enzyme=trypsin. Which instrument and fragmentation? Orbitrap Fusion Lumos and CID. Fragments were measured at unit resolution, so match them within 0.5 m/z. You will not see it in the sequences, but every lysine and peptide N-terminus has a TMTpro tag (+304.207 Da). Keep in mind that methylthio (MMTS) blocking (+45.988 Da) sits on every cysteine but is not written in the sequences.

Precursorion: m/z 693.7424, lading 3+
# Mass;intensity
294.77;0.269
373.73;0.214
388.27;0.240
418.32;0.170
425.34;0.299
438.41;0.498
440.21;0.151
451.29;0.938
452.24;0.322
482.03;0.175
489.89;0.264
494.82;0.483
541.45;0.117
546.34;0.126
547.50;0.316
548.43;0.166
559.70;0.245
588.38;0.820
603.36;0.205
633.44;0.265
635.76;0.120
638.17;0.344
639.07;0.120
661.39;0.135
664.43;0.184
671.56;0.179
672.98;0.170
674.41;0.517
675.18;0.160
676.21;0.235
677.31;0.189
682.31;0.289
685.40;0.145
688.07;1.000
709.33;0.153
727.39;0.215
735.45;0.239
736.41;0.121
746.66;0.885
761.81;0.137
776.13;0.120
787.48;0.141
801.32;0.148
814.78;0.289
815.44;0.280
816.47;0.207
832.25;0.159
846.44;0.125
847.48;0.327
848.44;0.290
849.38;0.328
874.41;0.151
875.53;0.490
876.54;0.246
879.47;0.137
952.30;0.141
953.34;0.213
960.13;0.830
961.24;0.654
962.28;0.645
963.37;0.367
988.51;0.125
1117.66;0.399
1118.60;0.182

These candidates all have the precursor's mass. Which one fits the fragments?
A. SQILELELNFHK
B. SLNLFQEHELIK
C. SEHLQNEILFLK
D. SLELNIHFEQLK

Option A.

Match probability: 99%
Fragment annotation:
451.29: y1
588.38: y2
294.77: y2²⁺
735.45: y3
849.38: y4
425.34: y4²⁺
482.03: y5²⁺
546.34: y6²⁺
633.44: b3
875.53: b5
988.51: b6
494.82: b6²⁺
1117.66: b7
672.98: b9²⁺
746.66: b10²⁺
815.44: b11²⁺
688.07: prec-H2O³⁺
452.24: y1 isotope
736.41: y3 isotope
876.54: b5 isotope
1118.60: b7 isotope